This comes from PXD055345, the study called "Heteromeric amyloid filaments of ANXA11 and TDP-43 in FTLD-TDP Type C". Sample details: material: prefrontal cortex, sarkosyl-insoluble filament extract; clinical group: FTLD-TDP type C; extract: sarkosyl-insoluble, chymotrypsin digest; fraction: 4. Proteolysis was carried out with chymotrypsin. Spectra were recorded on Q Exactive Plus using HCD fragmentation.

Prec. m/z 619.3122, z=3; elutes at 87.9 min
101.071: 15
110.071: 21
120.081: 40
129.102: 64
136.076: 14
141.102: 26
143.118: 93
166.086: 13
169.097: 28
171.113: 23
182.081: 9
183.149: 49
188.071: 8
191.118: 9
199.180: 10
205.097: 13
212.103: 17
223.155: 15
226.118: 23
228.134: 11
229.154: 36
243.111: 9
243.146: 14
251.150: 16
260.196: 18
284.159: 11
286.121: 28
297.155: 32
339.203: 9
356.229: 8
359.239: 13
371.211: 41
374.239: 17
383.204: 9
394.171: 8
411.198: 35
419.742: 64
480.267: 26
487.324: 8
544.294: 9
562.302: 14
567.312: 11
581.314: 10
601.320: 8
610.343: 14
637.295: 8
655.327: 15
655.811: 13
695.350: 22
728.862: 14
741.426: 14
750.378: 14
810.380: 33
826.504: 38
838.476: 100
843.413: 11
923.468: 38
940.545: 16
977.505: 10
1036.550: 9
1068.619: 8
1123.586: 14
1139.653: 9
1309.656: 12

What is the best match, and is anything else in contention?
GIGTAFGESILDNTPRHA
Match confidence: 99%
Runners-up: none

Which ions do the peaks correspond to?
Imm-H (110.071), Imm-F (120.081), a(2) (143.118), b(2) (171.113), b(3) (228.134), y(4) (480.267), y(5) (581.314), y(12)²⁺ (655.327), y(13)²⁺ (728.862), y(7) (810.380), y(16)²⁺ (843.413), y(8) (923.468), y(9) (1036.550), y(10) (1123.586), y(12) (1309.656)